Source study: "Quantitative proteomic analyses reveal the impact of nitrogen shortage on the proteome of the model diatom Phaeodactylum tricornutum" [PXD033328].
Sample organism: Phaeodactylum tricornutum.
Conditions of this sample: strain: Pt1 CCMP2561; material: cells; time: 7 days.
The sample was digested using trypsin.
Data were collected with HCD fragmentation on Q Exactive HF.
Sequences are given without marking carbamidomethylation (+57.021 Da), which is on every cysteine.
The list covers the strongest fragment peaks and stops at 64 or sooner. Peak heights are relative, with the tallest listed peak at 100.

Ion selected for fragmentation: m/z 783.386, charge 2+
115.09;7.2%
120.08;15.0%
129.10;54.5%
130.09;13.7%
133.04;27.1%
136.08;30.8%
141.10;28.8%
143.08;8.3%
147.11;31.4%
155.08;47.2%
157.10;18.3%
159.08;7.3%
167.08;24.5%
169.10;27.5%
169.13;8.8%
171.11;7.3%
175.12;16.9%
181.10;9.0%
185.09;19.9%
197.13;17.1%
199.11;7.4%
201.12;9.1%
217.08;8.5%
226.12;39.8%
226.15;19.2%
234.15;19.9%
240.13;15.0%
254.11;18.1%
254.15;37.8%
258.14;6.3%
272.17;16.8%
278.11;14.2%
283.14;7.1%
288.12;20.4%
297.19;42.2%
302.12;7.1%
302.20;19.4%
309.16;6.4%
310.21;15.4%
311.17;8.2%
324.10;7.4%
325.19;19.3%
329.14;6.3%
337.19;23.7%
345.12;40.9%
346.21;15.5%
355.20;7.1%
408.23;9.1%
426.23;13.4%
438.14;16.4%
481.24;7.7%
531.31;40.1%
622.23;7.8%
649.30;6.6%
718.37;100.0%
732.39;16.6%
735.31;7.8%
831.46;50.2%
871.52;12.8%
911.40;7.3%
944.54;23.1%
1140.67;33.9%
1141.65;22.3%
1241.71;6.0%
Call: (+42.01)-AACYNIIPSSTGAAK (prob. 85%)
Modifications: acetylation on the N-terminus
Theoretical neutral mass: 1564.7555 Da
Matched intensity: 39%
Cleavages seen: 7 of 14
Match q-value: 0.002
Stretches of unproven order: A1-A2, Y4-N5, P8-T11, G12-A14
Assigned peaks:
718.37 y8
129.10 y1-H2O
831.46 y9
345.12 b3
147.11 y1
136.08 Imm-Y
133.04 Imm-C(cam)
167.08 b2-H2O
944.54 y10
185.09 b2
157.10 a2
438.14 int CYN
346.21 y4
130.09 y1-NH3
201.12 y2-NH3
735.31 b6
622.23 b5